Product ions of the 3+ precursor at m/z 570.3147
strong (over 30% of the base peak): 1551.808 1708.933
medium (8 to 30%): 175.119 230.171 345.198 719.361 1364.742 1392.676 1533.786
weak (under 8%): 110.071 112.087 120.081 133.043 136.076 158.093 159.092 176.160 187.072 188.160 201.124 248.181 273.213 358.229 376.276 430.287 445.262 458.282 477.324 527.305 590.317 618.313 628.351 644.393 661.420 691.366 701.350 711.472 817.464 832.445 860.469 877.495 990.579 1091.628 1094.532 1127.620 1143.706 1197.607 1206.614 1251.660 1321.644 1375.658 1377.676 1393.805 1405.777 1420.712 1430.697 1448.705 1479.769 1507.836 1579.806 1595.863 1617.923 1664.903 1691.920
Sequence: [TMT6plex]-DIC[Carbamidomethyl]TLSEK[TMT6plex]ER
Assignment confidence: confident, 99%
Alternatives: nothing close
Precursor error: -0.5 ppm
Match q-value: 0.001
Taxon: Homo sapiens
Specificity: one end was not made by the enzyme
Identified fragments:
1708.933,precursor
230.171,whole tag
175.119,y1
345.198,b1
1364.742,y9
719.361,b4
458.282,b2
661.420,y3
618.313,b3
1251.660,y8
860.469,y5-NH3
877.495,y5
1091.628,y7
1405.777,b8
832.445,b5
133.043,immonium C(cam)
112.087,immonium R-NH3
701.350,b4-H2O
430.287,a2
158.093,y1-NH3
990.579,y6
691.366,a4
644.393,y3-NH3
590.317,a3

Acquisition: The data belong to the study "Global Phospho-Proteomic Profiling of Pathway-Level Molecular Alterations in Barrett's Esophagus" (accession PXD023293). The sample originates from Homo sapiens. Proteolysis was carried out with trypsin. For these measurements the instrument was Q Exactive HF-X. Fragments with a clear isotope pattern were recalculated as singly charged ions.